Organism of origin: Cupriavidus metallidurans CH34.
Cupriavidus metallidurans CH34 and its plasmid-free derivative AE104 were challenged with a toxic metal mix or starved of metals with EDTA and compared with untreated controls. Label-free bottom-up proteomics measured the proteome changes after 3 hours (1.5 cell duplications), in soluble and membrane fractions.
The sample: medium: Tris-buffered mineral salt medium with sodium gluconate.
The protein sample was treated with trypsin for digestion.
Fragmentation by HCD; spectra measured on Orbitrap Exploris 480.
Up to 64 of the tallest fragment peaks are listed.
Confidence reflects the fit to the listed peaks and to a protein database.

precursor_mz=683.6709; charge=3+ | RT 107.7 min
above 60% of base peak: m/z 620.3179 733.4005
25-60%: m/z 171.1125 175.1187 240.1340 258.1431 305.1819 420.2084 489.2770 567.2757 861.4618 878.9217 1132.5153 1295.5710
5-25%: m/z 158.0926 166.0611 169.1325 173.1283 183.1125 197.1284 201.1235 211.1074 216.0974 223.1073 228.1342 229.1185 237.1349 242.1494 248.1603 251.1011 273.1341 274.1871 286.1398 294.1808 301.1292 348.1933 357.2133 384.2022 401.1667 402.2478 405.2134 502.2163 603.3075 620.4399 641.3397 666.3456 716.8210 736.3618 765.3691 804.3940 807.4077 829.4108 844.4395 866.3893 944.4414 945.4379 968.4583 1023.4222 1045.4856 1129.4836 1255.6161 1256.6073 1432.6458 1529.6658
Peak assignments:
y3	305.18
b2	171.11
y5	567.28
b3-H2O	240.13
y10	1132.52
y11	1295.57
b3	258.14
y4	420.21
y12	1432.65
y12^2	716.82
y6	666.35
y7	829.41
int(FVH)	384.20
int(SLF)	348.19
y2	248.16
y9	1045.49
int(GSLF)	405.21
y17^2	968.46
y8+i	945.44
y8	944.44
Plausible peptides:
1. LGSLFVHYSTDYVFDGTK - high, 99%
Molecular formula: C96H137N21O29
Precursor error: +0.9 ppm
Share of listed intensity explained: 40%
Bond coverage: 14 of 17
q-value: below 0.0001
Taxon: Cupriavidus metallidurans
Neutral mass: 2047.991 Da
Order taken from the database: L4-V6, T17-K18